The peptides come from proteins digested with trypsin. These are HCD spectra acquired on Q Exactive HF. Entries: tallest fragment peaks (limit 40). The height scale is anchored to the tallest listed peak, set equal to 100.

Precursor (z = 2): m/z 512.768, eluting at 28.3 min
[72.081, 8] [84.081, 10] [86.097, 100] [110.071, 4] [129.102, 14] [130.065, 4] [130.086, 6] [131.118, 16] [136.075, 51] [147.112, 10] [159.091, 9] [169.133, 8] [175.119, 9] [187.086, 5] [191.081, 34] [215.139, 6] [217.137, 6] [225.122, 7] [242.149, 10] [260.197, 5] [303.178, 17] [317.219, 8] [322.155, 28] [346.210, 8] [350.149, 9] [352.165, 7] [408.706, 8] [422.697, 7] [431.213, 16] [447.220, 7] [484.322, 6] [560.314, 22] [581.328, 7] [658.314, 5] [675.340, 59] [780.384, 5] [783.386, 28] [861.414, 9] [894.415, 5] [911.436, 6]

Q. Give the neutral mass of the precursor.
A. The expression (m/z − 1.00728) × 2 evaluates to 1023.521 Da.

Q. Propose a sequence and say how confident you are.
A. {"IQSDYTGIK": "99%"}

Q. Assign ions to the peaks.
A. {"84.081": "imm K-17", "86.097": "imm L/I", "129.102": "y1-18", "130.086": "y1-17", "136.075": "imm Y", "147.112": "y1", "225.122": "b2-17", "242.149": "b2", "260.197": "y2", "317.219": "y3", "447.220": "y8-18(2+)", "581.328": "y5", "783.386": "y7", "894.415": "y8-17", "911.436": "y8"}

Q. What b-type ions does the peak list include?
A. b2.